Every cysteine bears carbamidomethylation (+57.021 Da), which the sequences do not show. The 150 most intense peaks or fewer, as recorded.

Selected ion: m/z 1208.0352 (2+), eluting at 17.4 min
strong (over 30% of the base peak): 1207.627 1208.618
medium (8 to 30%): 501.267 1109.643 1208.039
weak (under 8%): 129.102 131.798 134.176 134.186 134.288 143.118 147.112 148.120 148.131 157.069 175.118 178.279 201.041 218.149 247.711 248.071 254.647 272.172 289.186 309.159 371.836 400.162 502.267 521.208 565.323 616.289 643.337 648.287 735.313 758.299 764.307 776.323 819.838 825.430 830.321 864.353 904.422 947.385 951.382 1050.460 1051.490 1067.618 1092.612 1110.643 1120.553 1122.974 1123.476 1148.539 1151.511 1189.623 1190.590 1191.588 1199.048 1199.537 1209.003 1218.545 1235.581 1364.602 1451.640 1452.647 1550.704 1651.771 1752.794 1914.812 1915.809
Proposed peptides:
- GISCMNTTVSESPFKCDPDAAK (prob. 99%)
Modifications: only the fixed ones
Theoretical neutral mass: 2414.0552 Da
Matched intensity: 28%
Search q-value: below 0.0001
Protein: Inorganic pyrophosphatase (Ppa1, Q9D819)
Order not shown by the fragments: G1-I2, S3-N6, S10-E11, P18-D19
Peaks accounted for: y1-H2O at 129.102 | a2 at 143.118 | y1 at 147.112 | y2 at 218.149 | internal-SC at 248.071 | y3 at 289.186 | b4-H2O at 400.162 | y5 at 501.267 | y5 isotope at 502.267 | y6 at 616.289 | y7-H2O at 758.299 | b7 at 764.307 | y7 at 776.323 | y8 at 904.422 | b9-NH3 at 947.385 | y9 at 1051.490 | y20++ at 1122.974 | y20++ isotope at 1123.476 | y10 at 1148.539 | precursor-H2O++ at 1199.048 | precursor++ at 1208.039 | y11-NH3 at 1218.545 | y11 at 1235.581 | b13 at 1364.602 | y13 at 1451.640 | y13 isotope at 1452.647 | y14 at 1550.704 | y15 at 1651.771 | y16 at 1752.794 | b17 at 1914.812 | b17 isotope at 1915.809

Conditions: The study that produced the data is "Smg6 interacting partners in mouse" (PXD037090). Organism: Mus musculus. Conditions of this sample: material: chromatoid body from testis; genotype: Smg6 germ-cell conditional knockout (Ngn3-Cre); extract: DDX4 immunoprecipitation (chromatoid body isolation). The proteins had been digested by trypsin. Peptides were fragmented with HCD and the spectra were recorded on LTQ Orbitrap Elite.